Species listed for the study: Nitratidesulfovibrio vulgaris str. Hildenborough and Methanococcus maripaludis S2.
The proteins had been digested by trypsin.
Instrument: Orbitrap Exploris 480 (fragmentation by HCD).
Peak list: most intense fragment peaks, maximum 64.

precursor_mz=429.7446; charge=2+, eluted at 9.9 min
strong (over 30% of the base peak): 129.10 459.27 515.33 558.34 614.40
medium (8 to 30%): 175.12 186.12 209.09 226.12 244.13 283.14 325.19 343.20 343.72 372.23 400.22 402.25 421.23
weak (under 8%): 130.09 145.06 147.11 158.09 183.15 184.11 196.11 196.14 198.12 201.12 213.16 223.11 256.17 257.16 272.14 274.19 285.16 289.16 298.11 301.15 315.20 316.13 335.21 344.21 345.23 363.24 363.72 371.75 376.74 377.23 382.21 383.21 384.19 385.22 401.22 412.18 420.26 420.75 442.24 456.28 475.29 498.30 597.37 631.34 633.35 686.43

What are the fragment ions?
y1 +R (175.12), y2 +V (274.19), y3 +A (345.23), y4 +N (459.27), y5 +V (558.34), y6 +K (686.43), y6++ (343.72), y7++ +G (372.23), b3 +DGK (301.15), b4 +V (400.22), y1-NH3 (158.09), y2-NH3 (257.16), y4-NH3 (442.24), y6-NH3++ (335.21), y7-NH3++ (363.72), b3-H2O (283.14), b4-H2O (382.21), a2 (145.06), precursor-NH3++ (421.23), int. VNA (285.16)

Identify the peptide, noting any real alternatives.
{"DGKVNAVR": "99%"}

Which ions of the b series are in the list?
b3 and b4.

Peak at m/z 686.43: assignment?
m/z 686.43 is due to y6, that is, the last 6 residues (KVNAVR), charge 1+.

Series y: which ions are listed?
y1, y2, y3, y4, y5, y6 and y7.

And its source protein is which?
CTP synthase (pyrG, Q6LYU4, Methanococcus maripaludis), residues 364 to 371.